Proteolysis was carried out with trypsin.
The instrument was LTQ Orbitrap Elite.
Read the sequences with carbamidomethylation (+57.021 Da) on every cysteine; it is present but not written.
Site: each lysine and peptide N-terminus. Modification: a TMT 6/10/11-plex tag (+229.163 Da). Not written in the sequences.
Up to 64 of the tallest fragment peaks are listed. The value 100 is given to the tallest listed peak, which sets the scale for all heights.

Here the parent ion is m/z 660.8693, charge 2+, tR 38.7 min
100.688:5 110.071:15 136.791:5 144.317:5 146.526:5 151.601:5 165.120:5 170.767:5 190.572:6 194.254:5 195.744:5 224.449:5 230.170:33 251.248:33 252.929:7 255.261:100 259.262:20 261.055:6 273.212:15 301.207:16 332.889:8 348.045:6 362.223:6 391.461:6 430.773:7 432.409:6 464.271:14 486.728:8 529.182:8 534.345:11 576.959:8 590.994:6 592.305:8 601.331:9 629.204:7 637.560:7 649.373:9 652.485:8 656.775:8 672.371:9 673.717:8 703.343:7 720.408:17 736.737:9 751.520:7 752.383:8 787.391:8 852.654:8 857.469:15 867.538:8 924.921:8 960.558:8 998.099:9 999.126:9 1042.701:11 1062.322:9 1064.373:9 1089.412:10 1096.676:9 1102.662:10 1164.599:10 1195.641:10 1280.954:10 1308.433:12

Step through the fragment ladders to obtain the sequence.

Neutral precursor mass: 1319.724 Da, from m/z 660.8693 at charge 2+.

y fragments, read from the C-terminus, starting with one water and one proton (19.018):
y? 534.345: +515.327 = a gap of unknown composition
y? 649.373: +115.028 = D
y? 720.408: +71.035 = A
y? 857.469: +137.061 = H
Whole peptide (MH+) minus the last y ion: 463.26 = a gap that fits A + Y, or F + S, or H + P, after taking off the terminal +229.16 (order open)

b series, read from the N-terminus, starting from a proton (1.007):
b1 301.207: +300.200 = A with the terminal +229.16
b2 464.271: +163.064 = Y
b3 601.331: +137.060 = H
b4 672.371: +71.040 = A
b5 787.391: +115.020 = D
From the final b ion to the whole peptide (MH+ minus water): 515.33 = a gap of unknown composition

These singly charged ions give only part of the sequence: AYHAD{515.327}.

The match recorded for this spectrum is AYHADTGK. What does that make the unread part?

TGK(tmt) weighs 515.327, for the gap of 515.327.
Peptide mass: 1319.724 Da (calculated).

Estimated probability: 0.98
Fragment matches: 110.071 (imm. H), 230.170 (tag ion), 273.212 (a1), 301.207 (b1), 464.271 (b2), 534.345 (y3), 601.331 (b3), 649.373 (y4), 672.371 (b4), 720.408 (y5), 787.391 (b5), 857.469 (y6)